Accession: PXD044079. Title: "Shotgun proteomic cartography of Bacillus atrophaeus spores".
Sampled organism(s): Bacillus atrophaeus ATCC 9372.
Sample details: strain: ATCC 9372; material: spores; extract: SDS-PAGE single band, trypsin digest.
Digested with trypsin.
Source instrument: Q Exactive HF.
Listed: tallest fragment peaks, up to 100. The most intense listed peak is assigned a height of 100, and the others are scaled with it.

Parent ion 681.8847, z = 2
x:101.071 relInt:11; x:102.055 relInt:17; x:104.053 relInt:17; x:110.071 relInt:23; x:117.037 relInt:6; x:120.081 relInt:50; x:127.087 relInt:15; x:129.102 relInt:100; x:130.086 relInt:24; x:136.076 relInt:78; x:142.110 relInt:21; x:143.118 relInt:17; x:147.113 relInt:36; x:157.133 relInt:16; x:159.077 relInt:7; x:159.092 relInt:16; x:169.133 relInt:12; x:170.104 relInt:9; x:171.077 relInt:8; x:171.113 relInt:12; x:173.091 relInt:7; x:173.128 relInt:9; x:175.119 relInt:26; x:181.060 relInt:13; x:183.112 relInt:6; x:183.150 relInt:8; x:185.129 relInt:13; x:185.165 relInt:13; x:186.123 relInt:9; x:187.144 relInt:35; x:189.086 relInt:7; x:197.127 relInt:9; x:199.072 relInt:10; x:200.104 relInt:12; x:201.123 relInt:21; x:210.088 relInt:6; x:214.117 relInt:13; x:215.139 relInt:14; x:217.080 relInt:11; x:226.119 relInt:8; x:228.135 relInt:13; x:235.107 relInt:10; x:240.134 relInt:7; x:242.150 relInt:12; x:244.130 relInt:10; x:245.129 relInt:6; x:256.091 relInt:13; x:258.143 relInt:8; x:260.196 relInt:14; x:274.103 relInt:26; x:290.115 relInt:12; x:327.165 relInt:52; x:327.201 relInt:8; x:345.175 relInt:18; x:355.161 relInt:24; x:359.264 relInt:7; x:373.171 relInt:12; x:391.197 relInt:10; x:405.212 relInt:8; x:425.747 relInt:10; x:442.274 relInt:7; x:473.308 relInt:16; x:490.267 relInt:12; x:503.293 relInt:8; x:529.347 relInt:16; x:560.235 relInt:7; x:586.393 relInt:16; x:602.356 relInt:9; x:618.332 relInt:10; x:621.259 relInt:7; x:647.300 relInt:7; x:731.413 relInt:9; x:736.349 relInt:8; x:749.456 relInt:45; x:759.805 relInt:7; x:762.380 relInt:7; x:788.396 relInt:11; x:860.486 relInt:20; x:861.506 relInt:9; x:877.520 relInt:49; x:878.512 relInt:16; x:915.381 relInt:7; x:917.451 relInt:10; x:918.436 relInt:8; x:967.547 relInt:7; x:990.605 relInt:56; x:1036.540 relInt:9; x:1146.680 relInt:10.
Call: ESGVIQYLNVIK - 99%
Chemical formula: C62H103N15O19; Theoretical neutral mass: 1361.7555 Da; Precursor error: -0.5 ppm; Explained intensity: 47%; Protein: Isoprenyl-trasferase (BATR1942_13705, A0ABN3ZFN2); Residues: 244-255
Assigned peaks: y1-18 (129.102) | immonium Y (136.076) | y8 (990.605) | y7 (877.520) | y6 (749.456) | y1 (147.113) | b3 (274.103) | y1-17 (130.086) | b4-18 (355.161) | y7-17 (860.486) | a4 (345.175) | a1 (102.055) | y4 (473.308) | y5 (586.393) | y2 (260.196) | b3-18 (256.091) | int YLNV (490.267) | b4 (373.171) | immonium Q (101.071) | b2 (217.080) | b2-18 (199.072) | int SGV (244.130) | y10 (1146.680) | int YLN (391.197) | int SGV-18 (226.119) | int LNV (327.201) | int IQY (405.212) | a2 (189.086) | y3 (359.264)